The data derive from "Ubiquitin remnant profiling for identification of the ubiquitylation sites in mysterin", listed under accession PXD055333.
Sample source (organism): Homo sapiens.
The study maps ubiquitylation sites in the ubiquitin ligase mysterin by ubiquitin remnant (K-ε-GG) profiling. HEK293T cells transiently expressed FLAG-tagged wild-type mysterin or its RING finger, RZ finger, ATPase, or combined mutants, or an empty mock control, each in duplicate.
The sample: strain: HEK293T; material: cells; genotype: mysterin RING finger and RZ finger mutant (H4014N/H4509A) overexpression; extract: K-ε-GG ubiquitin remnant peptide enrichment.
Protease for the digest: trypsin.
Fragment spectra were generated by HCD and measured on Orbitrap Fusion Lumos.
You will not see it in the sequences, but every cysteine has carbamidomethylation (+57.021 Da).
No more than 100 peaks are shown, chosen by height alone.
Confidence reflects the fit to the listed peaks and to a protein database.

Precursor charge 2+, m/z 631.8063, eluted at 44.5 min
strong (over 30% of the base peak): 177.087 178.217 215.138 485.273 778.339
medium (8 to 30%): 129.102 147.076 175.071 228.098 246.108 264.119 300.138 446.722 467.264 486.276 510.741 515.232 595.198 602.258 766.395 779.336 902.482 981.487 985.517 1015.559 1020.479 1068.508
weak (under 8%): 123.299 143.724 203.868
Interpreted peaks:
177.087 y2
264.119 y3
778.339 y9
1020.479 y10
510.741 y10^2
485.273 b3
246.108 y3-H2O
467.264 b3-H2O
766.395 b6-H2O
981.487 b9-H2O
1068.508 b10-H2O
215.138 a2
147.076 internal SS-CO
175.071 internal SS
300.138 internal PMA
486.276 b3 iso1
779.336 y9 iso1
Potential peptides:
  ELK[+114.0429]PMASGASSA | 0.90
Precursor error: +0.6 ppm; Share of listed intensity explained: 63%; Organism: Homo sapiens; Neutral mass: 1261.598 Da